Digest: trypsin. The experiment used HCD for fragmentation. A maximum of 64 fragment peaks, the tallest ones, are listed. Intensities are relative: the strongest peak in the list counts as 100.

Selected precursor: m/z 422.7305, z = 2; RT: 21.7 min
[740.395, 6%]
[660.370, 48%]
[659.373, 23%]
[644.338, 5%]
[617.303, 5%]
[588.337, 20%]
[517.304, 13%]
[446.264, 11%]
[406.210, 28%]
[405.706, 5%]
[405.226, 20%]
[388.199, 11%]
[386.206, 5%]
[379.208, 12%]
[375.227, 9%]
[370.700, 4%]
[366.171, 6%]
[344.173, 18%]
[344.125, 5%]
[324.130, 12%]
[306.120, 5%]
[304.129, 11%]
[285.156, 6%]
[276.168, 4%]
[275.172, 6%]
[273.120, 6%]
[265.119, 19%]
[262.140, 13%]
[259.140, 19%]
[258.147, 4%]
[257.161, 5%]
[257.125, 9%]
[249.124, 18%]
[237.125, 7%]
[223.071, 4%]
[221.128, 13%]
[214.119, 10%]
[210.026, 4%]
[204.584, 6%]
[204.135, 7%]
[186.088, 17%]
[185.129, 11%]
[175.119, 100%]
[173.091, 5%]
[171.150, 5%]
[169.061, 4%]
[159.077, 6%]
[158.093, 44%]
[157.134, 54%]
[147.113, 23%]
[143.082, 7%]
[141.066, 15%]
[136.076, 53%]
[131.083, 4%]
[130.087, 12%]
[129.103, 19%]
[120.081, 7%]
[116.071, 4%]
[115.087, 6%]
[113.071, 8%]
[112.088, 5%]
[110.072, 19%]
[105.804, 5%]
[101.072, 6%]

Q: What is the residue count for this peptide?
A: Length: 9 residues.

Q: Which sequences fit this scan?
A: NAAAAALDK (prob. 99%)

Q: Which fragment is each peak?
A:
y1-H2O	129.10
y1-NH3	130.09
y1	147.11
a2	158.09
b2-NH3	169.06
b2	186.09
int AAA	214.12
b3	257.13
y2	262.14
int AAAA	285.16
y3	375.23
y4	446.26
y5	517.30
y6	588.34
y7	659.37

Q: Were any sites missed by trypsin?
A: None.

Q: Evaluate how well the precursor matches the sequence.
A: Computed m/z 422.7298, giving +1.7 ppm error.